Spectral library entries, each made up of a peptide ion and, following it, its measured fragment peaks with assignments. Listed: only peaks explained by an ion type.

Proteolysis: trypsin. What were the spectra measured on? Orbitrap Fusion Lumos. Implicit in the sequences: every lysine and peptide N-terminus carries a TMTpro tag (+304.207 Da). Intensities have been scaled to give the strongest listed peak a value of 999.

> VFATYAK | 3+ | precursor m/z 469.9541
120.081 223 immonium F
136.075 919 immonium Y
207.112 75 int(YA-CO)
219.113 28 int(FA)
235.107 30 int(YA)
305.214 143 tag ion
343.213 12 y3^2
376.287 188 a1
404.282 712 b1
451.319 885 y1
505.330 85 y2-NH3
522.356 999 y2
551.350 630 b2
594.392 75 a3
622.387 622 b3
685.419 169 y3
695.440 66 a4
704.424 19 precursor^2
705.424 474 b4-H2O
723.434 371 b4
786.469 21 y4
868.488 11 b5-H2O
886.497 13 b5
How sure: high

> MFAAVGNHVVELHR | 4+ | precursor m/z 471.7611
110.071 208 immonium H
120.080 441 immonium F
175.118 170 y1
209.139 63 int(HV-CO)
237.133 53 int(HV)
252.108 38 int(NH)
295.150 30 y2-NH3
305.213 157 tag ion
309.129 166 int(GNH)
312.177 84 y2
351.177 18 int(NHV)
408.199 121 int(VGNH)
408.259 142 a1
425.260 158 y3
436.253 999 b1
445.252 196 y7^2
522.271 122 y9-NH3^2
530.784 177 y9^2
554.302 250 y4
555.328 130 a2
580.318 182 y10^2
583.321 760 b2
607.324 40 b9-H2O^2
615.837 145 y11^2
626.364 78 a3
651.357 37 y12^2
651.853 50 y12^2 iso1
653.370 710 y5
654.362 590 b3
725.394 167 b4
735.413 25 y6-NH3
752.438 455 y6
889.500 72 y7
1003.539 20 y8
1043.536 24 y9-NH3
1060.562 88 y9
How sure: high

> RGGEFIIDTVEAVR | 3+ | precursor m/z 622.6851
120.080 313 immonium F
175.118 372 y1
257.160 138 y2-NH3
305.212 213 tag ion
345.224 351 y3
352.704 502 b4^2
426.236 240 b5^2
482.779 257 b6^2
483.281 284 b6^2 iso1
539.318 151 b7^2
558.335 128 b3-NH3
573.328 165 y5
596.836 668 b8^2
647.357 450 b9^2
674.381 999 y6
761.416 263 b11^2
761.914 338 b11^2 iso1
789.407 543 y7
834.440 231 b5-NH3
902.490 642 y8
936.559 134 a6
947.524 115 b6-NH3
948.528 115 b6-NH3 iso1
964.554 149 b6
1162.646 147 y10
How sure: high

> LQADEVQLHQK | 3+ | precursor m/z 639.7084
110.071 329 immonium H
228.134 47 int(VQ)
245.076 75 int(DE)
251.150 72 int(LH)
266.124 90 int(HQ)
305.215 128 tag ion
316.113 44 int(ADE)
358.723 465 y3^2
379.208 45 int(QLH)
390.304 74 a1
415.265 73 y4^2
418.299 266 b1
451.321 685 y1
470.781 74 y5-NH3^2
479.296 36 y5^2
528.829 52 y6^2
546.358 262 b2
561.368 107 y2-H2O
562.355 223 y2-NH3
579.379 817 y2
593.350 55 y7^2
617.395 185 b3
634.032 106 precursor-NH3^3
669.871 83 b9^2
716.438 721 y3
732.422 520 b4
733.900 59 b10^2
741.899 54 y10-NH3^2
829.522 225 y4
833.471 93 a5
861.464 999 b5
932.536 69 a6
940.555 66 y5-NH3
957.580 93 y5
960.532 526 b6
1056.650 43 y6
1060.596 59 a7
1088.591 507 b7
1201.675 245 b8
1371.752 44 y9
How sure: high